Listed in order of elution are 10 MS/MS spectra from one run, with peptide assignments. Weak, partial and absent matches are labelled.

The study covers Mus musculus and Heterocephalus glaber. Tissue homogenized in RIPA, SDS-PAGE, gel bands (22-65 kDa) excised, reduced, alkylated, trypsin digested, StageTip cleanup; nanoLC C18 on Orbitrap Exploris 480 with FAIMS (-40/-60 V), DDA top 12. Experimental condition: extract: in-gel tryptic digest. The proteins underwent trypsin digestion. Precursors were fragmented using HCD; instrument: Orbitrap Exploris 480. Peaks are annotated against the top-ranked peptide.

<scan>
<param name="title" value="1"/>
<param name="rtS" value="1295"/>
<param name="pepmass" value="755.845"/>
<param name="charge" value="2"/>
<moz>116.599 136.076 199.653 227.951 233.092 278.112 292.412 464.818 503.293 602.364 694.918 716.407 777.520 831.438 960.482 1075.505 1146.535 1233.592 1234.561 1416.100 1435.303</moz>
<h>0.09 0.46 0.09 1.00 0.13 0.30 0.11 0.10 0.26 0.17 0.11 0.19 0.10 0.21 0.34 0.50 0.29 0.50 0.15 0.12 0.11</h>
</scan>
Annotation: 503.293: y4 | 602.364: y5 +V | 716.407: y6 +N | 831.438: y7 +D | 960.482: y8 +E | 1075.505: y9 +D | 1146.535: y10 +A | 1233.592: y11 +S | 278.112: b2 +YN | 136.076: imm(Y)
Candidate: YNSADEDNVTQVR
Match probability: 0.99
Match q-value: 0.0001; Residues the ladder does not order: Y1-N2, T10-R13

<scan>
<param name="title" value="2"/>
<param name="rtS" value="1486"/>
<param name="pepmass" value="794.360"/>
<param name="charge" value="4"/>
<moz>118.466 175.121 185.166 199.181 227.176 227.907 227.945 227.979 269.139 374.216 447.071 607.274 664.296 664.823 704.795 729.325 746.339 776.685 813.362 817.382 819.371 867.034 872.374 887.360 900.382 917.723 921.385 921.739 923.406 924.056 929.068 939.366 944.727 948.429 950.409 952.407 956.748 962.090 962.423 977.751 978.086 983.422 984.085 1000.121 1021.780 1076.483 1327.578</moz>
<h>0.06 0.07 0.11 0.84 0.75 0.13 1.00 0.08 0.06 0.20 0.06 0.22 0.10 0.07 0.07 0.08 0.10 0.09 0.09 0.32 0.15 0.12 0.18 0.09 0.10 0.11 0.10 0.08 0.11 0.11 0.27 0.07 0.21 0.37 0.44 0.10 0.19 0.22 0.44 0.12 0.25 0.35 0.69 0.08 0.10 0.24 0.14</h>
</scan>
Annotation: 175.121: y1 +R | 374.216: y3 +AQ | 746.339: y6 +QED | 817.382: y7 +A | 948.429: y8 +M | 1076.483: y9 +Q | 607.274: y10++ +H | 1327.578: y11 +N | 664.296: y11++ | 872.374: y22+++ | 921.385: y23+++ +M[Oxidation] | 950.409: y24+++ +S | 983.422: y25+++ +V | 227.176: b2 +LL | 729.325: y6-NH3 | 199.181: a2
Candidate: LLVSM[Oxidation]C[Carbamidomethyl]QGNRDENQSVNHQMAQEDAQR
Match probability: 0.90
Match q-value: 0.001; Residues the ladder does not order: C6-V16, Q22-D24, A25-Q26

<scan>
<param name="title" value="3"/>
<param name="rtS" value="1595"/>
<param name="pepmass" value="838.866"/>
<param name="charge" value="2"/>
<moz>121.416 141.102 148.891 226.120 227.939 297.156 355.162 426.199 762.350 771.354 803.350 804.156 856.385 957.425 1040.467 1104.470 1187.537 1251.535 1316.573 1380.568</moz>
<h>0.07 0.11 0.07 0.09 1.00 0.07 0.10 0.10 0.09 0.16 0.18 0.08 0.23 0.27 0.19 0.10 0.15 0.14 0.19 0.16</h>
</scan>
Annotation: 856.385: y8 | 957.425: y9 +T | 1104.470: y10 +M[Oxidation] | 1251.535: y11 +F | 1380.568: y12 +E | 803.350: y14++ +PQ | 297.156: b3 +APQ | 426.199: b4 +E | 1040.467: y10-CH4SO | 1187.537: y11-CH4SO | 1316.573: y12-CH4SO | 771.354: y14-CH4SO++ | 141.102: a2 | 355.162: internal-PQE
Candidate: APQEFM[Oxidation]TSYSEAGSR
Match probability: 0.90
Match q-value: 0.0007; Residues the ladder does not order: P2-Q3, S8-R15

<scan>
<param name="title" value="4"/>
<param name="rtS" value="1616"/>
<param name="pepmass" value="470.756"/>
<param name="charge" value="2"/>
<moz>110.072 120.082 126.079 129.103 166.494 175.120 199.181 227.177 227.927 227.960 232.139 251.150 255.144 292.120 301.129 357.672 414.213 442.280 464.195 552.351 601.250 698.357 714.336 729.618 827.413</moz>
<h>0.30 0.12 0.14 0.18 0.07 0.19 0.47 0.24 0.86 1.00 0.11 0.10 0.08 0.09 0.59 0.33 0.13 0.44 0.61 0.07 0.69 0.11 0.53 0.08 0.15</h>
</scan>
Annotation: 175.120: y1 +R | 601.250: y4 +EHC[Carbamidomethyl] | 301.129: y4++ | 714.336: y5 +L | 357.672: y5++ | 827.413: y6 +L | 414.213: y6++ | 227.177: b2 +IL | 292.120: y4-H2O++ | 199.181: a2 | 110.072: imm(H)
Candidate: ILLEHC[Carbamidomethyl]R
Match probability: 0.40
Lower-ranked matches: LLLEHC[Carbamidomethyl]R (confidence 0.40); ILLHEC[Carbamidomethyl]R (confidence 0.05)

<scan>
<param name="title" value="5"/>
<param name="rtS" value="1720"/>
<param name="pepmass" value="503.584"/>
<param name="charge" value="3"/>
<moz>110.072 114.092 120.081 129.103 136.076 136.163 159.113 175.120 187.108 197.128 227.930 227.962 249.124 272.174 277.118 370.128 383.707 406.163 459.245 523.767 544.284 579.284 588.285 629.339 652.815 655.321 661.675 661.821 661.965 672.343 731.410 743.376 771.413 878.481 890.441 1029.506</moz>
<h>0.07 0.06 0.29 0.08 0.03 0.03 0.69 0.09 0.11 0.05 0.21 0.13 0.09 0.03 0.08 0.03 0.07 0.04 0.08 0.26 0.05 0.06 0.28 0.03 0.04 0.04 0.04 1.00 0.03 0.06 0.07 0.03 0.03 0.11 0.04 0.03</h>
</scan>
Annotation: 175.120: y1 +R | 459.245: y7++ | 523.767: y8++ +E | 588.285: y9++ +E | 661.821: y10++ +F | 187.108: b2 +SV | 544.284: y4-NH3 | 672.343: y5-NH3 | 771.413: y6-NH3 | 1029.506: y8-NH3 | 579.284: y9-H2O++ | 652.815: y10-H2O++ | 159.113: a2 | 249.124: internal-FE-CO | 277.118: internal-FE | 406.163: internal-FEE | 120.081: imm(F)
Candidate: SVFEEEVQETRR
Match probability: 0.90
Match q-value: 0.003; Residues the ladder does not order: S1-V2, E6-R11

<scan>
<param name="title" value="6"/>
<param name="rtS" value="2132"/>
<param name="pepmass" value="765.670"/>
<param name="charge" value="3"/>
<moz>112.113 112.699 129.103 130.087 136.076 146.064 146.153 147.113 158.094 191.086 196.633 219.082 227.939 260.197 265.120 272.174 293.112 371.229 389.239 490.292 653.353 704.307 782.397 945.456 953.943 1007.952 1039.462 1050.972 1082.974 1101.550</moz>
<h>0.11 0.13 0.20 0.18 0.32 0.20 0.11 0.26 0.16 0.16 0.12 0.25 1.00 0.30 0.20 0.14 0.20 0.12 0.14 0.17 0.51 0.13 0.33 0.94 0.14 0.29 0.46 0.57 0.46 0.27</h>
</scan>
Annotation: 147.113: y1 +K | 260.197: y2 +I | 389.239: y3 +E | 490.292: y4 +T | 653.353: y5 +Y | 782.397: y6 +E | 945.456: y7 +Y | 1101.550: y9 +GV | 219.082: b2 +MS | 129.103: y1-H2O | 130.087: y1-NH3 | 371.229: y3-H2O | 191.086: a2 | 265.120: internal-YT | 293.112: internal-YE | 136.076: imm(Y)
Candidate: MSGNGREM[Oxidation]GEEGVYEYTEIK
Match probability: 0.80
Lower-ranked matches: M[Oxidation]SGNGREMGEEGVYEYTEIK (confidence 0.10)

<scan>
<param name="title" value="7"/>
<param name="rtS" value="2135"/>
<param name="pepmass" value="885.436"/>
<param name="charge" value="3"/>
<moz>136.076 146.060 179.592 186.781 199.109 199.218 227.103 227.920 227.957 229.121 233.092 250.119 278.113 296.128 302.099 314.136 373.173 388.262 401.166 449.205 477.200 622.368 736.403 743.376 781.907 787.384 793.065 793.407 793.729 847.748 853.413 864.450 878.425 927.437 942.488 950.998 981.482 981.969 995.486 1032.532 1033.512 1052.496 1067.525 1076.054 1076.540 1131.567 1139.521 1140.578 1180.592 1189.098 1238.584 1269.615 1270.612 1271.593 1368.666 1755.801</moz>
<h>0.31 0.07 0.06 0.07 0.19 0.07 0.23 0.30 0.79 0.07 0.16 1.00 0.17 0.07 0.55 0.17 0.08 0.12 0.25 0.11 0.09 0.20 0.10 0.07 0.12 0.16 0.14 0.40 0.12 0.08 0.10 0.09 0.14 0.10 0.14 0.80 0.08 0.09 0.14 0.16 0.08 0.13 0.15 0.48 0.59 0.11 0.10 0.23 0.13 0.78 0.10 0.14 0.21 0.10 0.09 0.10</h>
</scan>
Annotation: 388.262: y3 +LQK | 622.368: y5 +PH | 736.403: y6 +N | 781.907: y13++ | 950.998: y16++ +PQL | 1032.532: y17++ +Y | 1076.054: y18++ +S | 1140.578: y19++ +E | 1189.098: y20++ +P | 793.065: y20+++ | 1270.612: y21++ +Y | 278.113: b2 +NY | 942.488: y16-NH3++ | 1067.525: y18-NH3++ | 1131.567: y19-H2O++ | 1180.592: y20-NH3++ | 250.119: a2 | 199.109: internal-PE-CO | 227.103: internal-PE | 229.121: internal-VE | 314.136: internal-PES | 477.200: internal-YPES | 136.076: imm(Y)
Candidate: NYPESYPQLPRDETVENPHLQK
Match probability: 0.90
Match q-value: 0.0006; Residues the ladder does not order: P7-L9, P10-E16, P18-H19, L20-K22

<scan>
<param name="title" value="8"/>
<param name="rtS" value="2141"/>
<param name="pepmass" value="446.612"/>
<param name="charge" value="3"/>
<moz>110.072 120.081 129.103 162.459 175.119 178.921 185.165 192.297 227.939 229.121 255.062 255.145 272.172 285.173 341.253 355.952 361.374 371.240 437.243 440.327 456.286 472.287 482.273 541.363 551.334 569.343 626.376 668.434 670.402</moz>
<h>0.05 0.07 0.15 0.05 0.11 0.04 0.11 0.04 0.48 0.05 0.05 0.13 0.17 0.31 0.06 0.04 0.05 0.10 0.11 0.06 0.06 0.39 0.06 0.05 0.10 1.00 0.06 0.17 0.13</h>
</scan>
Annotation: 175.119: y1 +R | 272.172: y2 +P | 371.240: y3 +V | 472.287: y4 +T | 569.343: y5 +P | 285.173: y5++ | 341.253: b3 +VLK | 440.327: b4 +V | 668.434: b6 +EV | 255.145: y2-NH3 | 551.334: y5-H2O | 185.165: a2
Candidate: VLKVEVTPTVPR
Match probability: 0.99
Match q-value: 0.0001; Residues the ladder does not order: V1-K3, E5-V6

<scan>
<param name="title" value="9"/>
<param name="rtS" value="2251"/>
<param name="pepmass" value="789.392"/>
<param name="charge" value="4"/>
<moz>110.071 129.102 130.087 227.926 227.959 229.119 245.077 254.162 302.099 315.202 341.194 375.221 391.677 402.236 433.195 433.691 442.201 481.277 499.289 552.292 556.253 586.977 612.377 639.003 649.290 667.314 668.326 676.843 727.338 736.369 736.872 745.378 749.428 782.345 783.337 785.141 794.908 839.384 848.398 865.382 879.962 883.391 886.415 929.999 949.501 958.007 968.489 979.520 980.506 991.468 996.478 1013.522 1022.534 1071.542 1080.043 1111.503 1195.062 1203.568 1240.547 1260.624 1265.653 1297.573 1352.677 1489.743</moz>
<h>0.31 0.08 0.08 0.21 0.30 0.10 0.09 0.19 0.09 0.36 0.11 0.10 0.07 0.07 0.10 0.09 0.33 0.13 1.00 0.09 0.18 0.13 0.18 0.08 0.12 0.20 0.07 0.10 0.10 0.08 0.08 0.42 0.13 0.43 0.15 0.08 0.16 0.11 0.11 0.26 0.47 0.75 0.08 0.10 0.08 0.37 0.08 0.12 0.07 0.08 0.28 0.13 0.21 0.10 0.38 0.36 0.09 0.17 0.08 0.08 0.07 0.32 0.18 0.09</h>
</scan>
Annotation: 315.202: y3 +PAK | 402.236: y4 +S | 499.289: y5 +P | 612.377: y6 +I | 749.428: y7 +H | 375.221: y7++ | 979.520: y9 +TE | 1265.653: y12 +NTA | 1352.677: y13 +S | 676.843: y13++ | 1489.743: y14 +H | 745.378: y14++ | 794.908: y15++ +V | 879.962: y17++ +GL | 586.977: y17+++ | 958.007: y19++ +GV | 639.003: y19+++ | 1022.534: y20++ +E | 1080.043: y21++ +D | 254.162: b2 +RP | 341.194: b3 +S | 552.292: b5 +PN | 667.314: b6 +D | 782.345: b7 +D | 391.677: b7++ | 883.391: b8 +T | 442.201: b8++ | 996.478: b9 +L | 1111.503: b10 +D | 556.253: b10++ | 1240.547: b11 +E | 1297.573: b12 +G | 649.290: b12++ | 727.338: b14++ +VG | 1203.568: b23++ | 848.398: b24+++ +H | 129.102: y1-H2O | 130.087: y1-NH3 | 481.277: y5-H2O | 668.326: y13-NH3++ | 736.369: y14-H2O++ | 736.872: y14-NH3++ | 949.501: y19-NH3++ | 1013.522: y20-H2O++ | 1071.542: y21-NH3++ | 865.382: b8-H2O | 433.195: b8-H2O++ | 433.691: b8-NH3++ | 1195.062: b23-NH3++ | 785.141: p-NH3++++ | 229.119: internal-LD | 245.077: internal-DE | 302.099: internal-DEG | 110.071: imm(H)
Candidate: RPSPNDDTLDEGVGLVHSNTATEHIPSPAK
Match probability: 0.99
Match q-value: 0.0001; Residues the ladder does not order: R1-P2, P4-N5, N19-A21, T22-E23, P28-K30

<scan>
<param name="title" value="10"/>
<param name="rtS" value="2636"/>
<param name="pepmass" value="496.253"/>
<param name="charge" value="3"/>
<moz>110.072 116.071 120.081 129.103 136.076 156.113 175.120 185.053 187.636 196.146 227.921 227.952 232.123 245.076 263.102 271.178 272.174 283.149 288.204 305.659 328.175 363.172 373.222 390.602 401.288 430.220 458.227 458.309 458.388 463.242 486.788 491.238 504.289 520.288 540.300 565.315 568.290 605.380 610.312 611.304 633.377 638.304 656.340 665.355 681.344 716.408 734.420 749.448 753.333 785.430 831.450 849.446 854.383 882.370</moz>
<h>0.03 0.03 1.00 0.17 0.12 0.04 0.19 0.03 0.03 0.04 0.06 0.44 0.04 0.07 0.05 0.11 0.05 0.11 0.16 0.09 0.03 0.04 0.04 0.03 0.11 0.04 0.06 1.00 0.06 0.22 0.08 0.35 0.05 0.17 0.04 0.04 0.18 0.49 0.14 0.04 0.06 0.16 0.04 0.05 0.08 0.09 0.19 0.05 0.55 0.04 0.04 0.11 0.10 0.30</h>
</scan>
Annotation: 175.120: y1 +R | 288.204: y2 +I | 401.288: y3 +I | 458.309: y4 +G | 605.380: y5 +F | 734.420: y6 +E | 849.446: y7 +D | 328.175: b4 | 491.238: b5 +Y | 638.304: b6 +F | 753.333: b7 +D | 882.370: b8 +E | 271.178: y2-NH3 | 716.408: y6-H2O | 463.242: a5 | 610.312: a6 | 854.383: a8 | 245.076: internal-DE | 263.102: internal-FD | 120.081: imm(F) | 136.076: imm(Y)
Candidate: GRGGYFDEFGIIR
Match probability: 0.99
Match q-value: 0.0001; Residues the ladder does not order: G1-G4